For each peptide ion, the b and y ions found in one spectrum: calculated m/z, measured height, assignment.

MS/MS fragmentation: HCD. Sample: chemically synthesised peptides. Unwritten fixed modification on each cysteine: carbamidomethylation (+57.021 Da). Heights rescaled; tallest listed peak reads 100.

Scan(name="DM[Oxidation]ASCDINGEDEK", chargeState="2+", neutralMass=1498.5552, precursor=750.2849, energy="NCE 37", masses=np.array([147.113, 263.070, 276.155, 334.107, 391.182, 421.139, 520.225, 577.246, 691.289, 696.196, 804.373, 919.400, 1079.431, 1166.463, 1237.500]), heights=np.array([11.0, 100.0, 21.0, 25.0, 22.0, 6.0, 8.0, 37.0, 41.0, 2.0, 19.0, 16.0, 15.0, 20.0, 18.0]), ion=["y1", "b2", "y2", "b3", "y3", "b4", "y4", "y5", "y6", "b6", "y7", "y8", "y9", "y10", "y11"])

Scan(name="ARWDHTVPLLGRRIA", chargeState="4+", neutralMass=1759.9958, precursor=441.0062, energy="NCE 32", masses=np.array([228.146, 299.199, 333.659, 343.227, 359.240, 384.183, 399.769, 411.591, 433.717, 448.295, 497.830, 529.252, 548.353, 666.311, 674.396, 866.427, 895.584]), heights=np.array([2.0, 3.0, 19.0, 1.0, 1.0, 14.0, 4.0, 5.0, 5.0, 100.0, 25.0, 24.0, 36.0, 6.0, 1.0, 1.0, 2.0]), ion=["b2", "y8(3+)", "b5(2+)", "y6(2+)", "y3", "b6(2+)", "y7(2+)", "y11(3+)", "b7(2+)", "y8(2+)", "y9(2+)", "b4", "y10(2+)", "b5", "y12(2+)", "b7", "y8"])

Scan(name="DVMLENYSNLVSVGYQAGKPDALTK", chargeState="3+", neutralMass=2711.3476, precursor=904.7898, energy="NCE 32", masses=np.array([147.113, 215.103, 248.160, 346.143, 361.245, 432.282, 459.227, 588.270, 644.361, 717.883, 767.417, 823.959, 829.478, 880.981, 900.515, 924.497, 1006.028, 1028.573, 1063.050, 1127.571, 1184.113, 1191.637, 1248.658, 1249.633, 1347.727, 1434.759, 1533.827]), heights=np.array([7.0, 100.0, 15.0, 82.0, 8.0, 15.0, 13.0, 12.0, 62.0, 20.0, 11.0, 7.0, 27.0, 6.0, 25.0, 17.0, 17.0, 12.0, 14.0, 17.0, 7.0, 9.0, 61.0, 37.0, 8.0, 61.0, 12.0]), ion=["y1", "b2", "y2", "b3", "y3", "y4", "b4", "b5", "y6", "y14(2+)", "y15(2+)", "y16(2+)", "y8", "y17(2+)", "y9", "y18(2+)", "y19(2+)", "y10", "y20(2+)", "y21(2+)", "y22(2+)", "y11", "y12", "y23(2+)", "y13", "y14", "y15"])

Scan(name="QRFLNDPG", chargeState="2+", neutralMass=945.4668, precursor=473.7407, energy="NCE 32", masses=np.array([173.092, 285.167, 288.119, 545.319, 659.362, 774.389]), heights=np.array([100.0, 6.0, 8.0, 8.0, 21.0, 89.0]), ion=["y2", "b2", "y3", "b4", "b5", "b6"])

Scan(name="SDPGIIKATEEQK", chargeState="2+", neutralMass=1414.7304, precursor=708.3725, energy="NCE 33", masses=np.array([147.113, 203.066, 275.171, 357.140, 404.214, 470.225, 530.306, 533.257, 558.817, 583.309, 607.343, 634.304, 664.856, 705.341, 833.436, 946.520, 1059.604, 1116.626, 1141.573, 1213.679]), heights=np.array([5.0, 3.0, 5.0, 8.0, 2.0, 8.0, 2.0, 2.0, 5.0, 3.0, 100.0, 5.0, 1.0, 14.0, 17.0, 19.0, 2.0, 4.0, 1.0, 3.0]), ion=["y1", "b2", "y2", "b4", "y3", "b5", "y9(2+)", "y4", "y10(2+)", "b6", "y11(2+)", "y5", "y12(2+)", "y6", "y7", "y8", "y9", "y10", "b11", "y11"])

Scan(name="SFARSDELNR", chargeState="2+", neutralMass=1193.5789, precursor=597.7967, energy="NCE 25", masses=np.array([175.119, 235.108, 289.162, 306.145, 397.177, 402.246, 445.228, 462.246, 480.746, 510.741, 531.289, 554.281, 646.315, 664.305, 733.348, 793.348, 906.432, 1020.474]), heights=np.array([38.0, 16.0, 6.0, 5.0, 2.0, 44.0, 5.0, 12.0, 7.0, 4.0, 99.0, 3.0, 5.0, 100.0, 21.0, 38.0, 18.0, 29.0]), ion=["y1", "b2", "y2", "b3", "b7(2+)", "y3", "y7(2+)", "b4", "y8(2+)", "b9(2+)", "y4", "y9(2+)", "y5", "b6", "y6", "b7", "b8", "b9"])

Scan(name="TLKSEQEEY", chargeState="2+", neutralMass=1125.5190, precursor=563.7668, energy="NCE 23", masses=np.array([182.081, 215.139, 311.124, 343.234, 344.187, 408.709, 430.266, 440.166, 473.230, 559.309, 568.225, 687.367, 784.300, 816.410, 912.395, 945.452, 1025.479]), heights=np.array([100.0, 36.0, 16.0, 7.0, 2.0, 19.0, 2.0, 6.0, 62.0, 7.0, 4.0, 13.0, 5.0, 27.0, 30.0, 48.0, 1.0]), ion=["y1", "b2", "y2", "b3", "b6(2+)", "b7(2+)", "b4", "y3", "b8(2+)", "b5", "y4", "b6", "y6", "b7", "y7", "b8", "y8"])

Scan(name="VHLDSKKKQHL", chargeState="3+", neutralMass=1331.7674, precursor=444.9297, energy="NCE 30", masses=np.array([132.102, 237.135, 269.161, 327.208, 434.772, 465.246, 492.285, 525.314, 548.827, 601.344, 617.357, 653.409]), heights=np.array([8.8, 76.3, 15.0, 10.0, 43.8, 22.5, 36.3, 16.3, 100.0, 8.8, 36.3, 13.8]), ion=["y1", "b2", "y2", "y5(2+)", "y7(2+)", "b4", "y8(2+)", "y4", "y9(2+)", "b10(2+)", "y10(2+)", "y5"])

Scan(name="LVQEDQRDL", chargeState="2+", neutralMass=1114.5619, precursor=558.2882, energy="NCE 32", masses=np.array([132.102, 213.160, 247.129, 341.218, 403.230, 501.746, 531.289, 646.315, 775.358, 903.417, 1002.485]), heights=np.array([3.0, 24.0, 2.0, 7.0, 16.0, 2.0, 67.0, 32.0, 53.0, 100.0, 17.0]), ion=["y1", "b2", "y2", "b3", "y3", "y8(2+)", "y4", "y5", "y6", "y7", "y8"])

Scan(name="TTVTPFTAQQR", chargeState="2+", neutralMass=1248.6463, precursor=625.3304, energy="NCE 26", masses=np.array([203.103, 302.171, 303.178, 375.698, 403.219, 424.225, 431.236, 474.749, 502.273, 524.283, 603.321, 750.389, 847.442, 948.490, 1047.558]), heights=np.array([27.0, 17.0, 3.0, 1.0, 43.0, 64.0, 4.0, 33.0, 6.0, 3.0, 8.0, 5.0, 100.0, 29.0, 13.0]), ion=["b2", "b3", "y2", "y6(2+)", "b4", "y7(2+)", "y3", "y8(2+)", "y4", "y9(2+)", "y5", "y6", "y7", "y8", "y9"])

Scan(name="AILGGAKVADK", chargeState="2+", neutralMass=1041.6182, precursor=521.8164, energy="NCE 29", masses=np.array([147.113, 185.128, 262.140, 298.213, 333.177, 344.703, 355.234, 373.214, 429.756, 432.245, 483.293, 486.298, 560.340, 631.377, 688.399, 710.456, 745.420, 781.493, 858.504, 896.520]), heights=np.array([8.0, 50.0, 3.0, 6.0, 4.0, 2.0, 2.0, 14.0, 100.0, 4.0, 1.0, 11.0, 4.0, 3.0, 14.0, 3.0, 78.0, 3.0, 87.0, 7.0]), ion=["y1", "b2", "y2", "b3", "y3", "y7(2+)", "b4", "y8(2+)", "y9(2+)", "y4", "b6", "y10(2+)", "y5", "y6", "y7", "b8", "y8", "b9", "y9", "b10"])

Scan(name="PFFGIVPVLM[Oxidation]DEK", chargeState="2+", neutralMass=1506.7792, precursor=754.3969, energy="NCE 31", masses=np.array([147.113, 245.128, 276.155, 391.182, 392.197, 424.215, 449.218, 538.218, 562.302, 651.302, 661.371, 750.370, 758.424, 847.423, 857.492, 946.491, 1059.575, 1116.597, 1117.611, 1263.665, 1410.734]), heights=np.array([4.0, 79.0, 5.0, 5.0, 17.0, 3.0, 45.0, 13.0, 31.0, 17.0, 12.0, 3.0, 1.0, 100.0, 1.0, 35.0, 5.0, 24.0, 7.0, 25.0, 4.0]), ion=["y1", "b2", "y2", "y3", "b3", "y7(2+)", "b4", "y4", "b5", "y5", "b6", "y6", "b7", "y7", "b8", "y8", "y9", "y10", "b10", "y11", "y12"])

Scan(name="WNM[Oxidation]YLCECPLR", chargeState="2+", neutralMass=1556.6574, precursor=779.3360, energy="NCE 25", masses=np.array([175.119, 301.130, 385.256, 448.165, 545.286, 611.228, 629.275, 674.329, 686.296, 724.312, 834.360, 947.444, 1013.386, 1110.507, 1257.542, 1371.585, 1383.553]), heights=np.array([17.0, 33.0, 40.0, 33.0, 40.0, 14.0, 54.0, 24.0, 24.0, 13.0, 100.0, 72.0, 6.0, 63.0, 40.0, 11.0, 3.0]), ion=["y1", "b2", "y3", "b3", "y4", "b4", "y9(2+)", "y5", "y10(2+)", "b5", "y6", "y7", "b7", "y8", "y9", "y10", "b10"])

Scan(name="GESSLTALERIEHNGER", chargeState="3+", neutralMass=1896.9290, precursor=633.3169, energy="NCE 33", masses=np.array([175.119, 187.071, 274.103, 475.226, 505.760, 570.281, 612.285, 626.823, 662.342, 712.866, 741.327, 769.408, 812.924, 854.411, 856.440]), heights=np.array([10.0, 28.0, 4.0, 4.0, 7.0, 8.0, 9.0, 17.0, 43.0, 99.0, 4.0, 40.0, 45.0, 4.0, 100.0]), ion=["y1", "b2", "b3", "y4", "y8(2+)", "y9(2+)", "y5", "y10(2+)", "y11(2+)", "y12(2+)", "y6", "y13(2+)", "y14(2+)", "y7", "y15(2+)"])